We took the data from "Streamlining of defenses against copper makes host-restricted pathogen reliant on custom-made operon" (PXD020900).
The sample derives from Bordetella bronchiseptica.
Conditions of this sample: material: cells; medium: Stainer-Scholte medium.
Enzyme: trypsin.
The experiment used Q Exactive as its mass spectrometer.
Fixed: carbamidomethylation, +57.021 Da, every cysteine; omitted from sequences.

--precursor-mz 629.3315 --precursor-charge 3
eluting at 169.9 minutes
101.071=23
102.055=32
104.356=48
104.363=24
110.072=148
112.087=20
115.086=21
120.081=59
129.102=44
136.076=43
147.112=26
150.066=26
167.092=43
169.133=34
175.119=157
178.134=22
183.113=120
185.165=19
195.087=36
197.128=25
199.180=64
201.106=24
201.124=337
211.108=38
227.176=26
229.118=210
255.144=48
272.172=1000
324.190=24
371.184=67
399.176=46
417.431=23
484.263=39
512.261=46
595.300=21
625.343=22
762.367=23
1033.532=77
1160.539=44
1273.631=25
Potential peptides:
  EVIIGFGHPVYTVSDPR, very likely
Modifications: none
Precursor mass error: -0.4 ppm
Share of listed intensity explained: 78%
Bonds covered: 4 of 16
From protein: Citrate synthase (prpC, A0ABR4RIM4)
Location: 278-294
Organism: Bordetella bronchiseptica
Precursor neutral mass: 1884.973 Da
Stretches of unproven order: E1-V2, I3-H8, P9-D15
Marked peaks:
ion	m/z
y1 +R	175.12
y2 +P	272.17
y9	1033.53
b2 +EV	229.12
y2-NH3	255.14
b2-H2O	211.11
b3-H2O	324.19
a1	102.06
a2	201.12
internal GH-CO	167.09
internal PV-CO	169.13
internal GH	195.09
internal PV	197.13
internal II-CO	199.18
internal II	227.18
internal GFGH	399.18
imm(H)	110.07
imm(R-NH3)	112.09
imm(F)	120.08
imm(Y)	136.08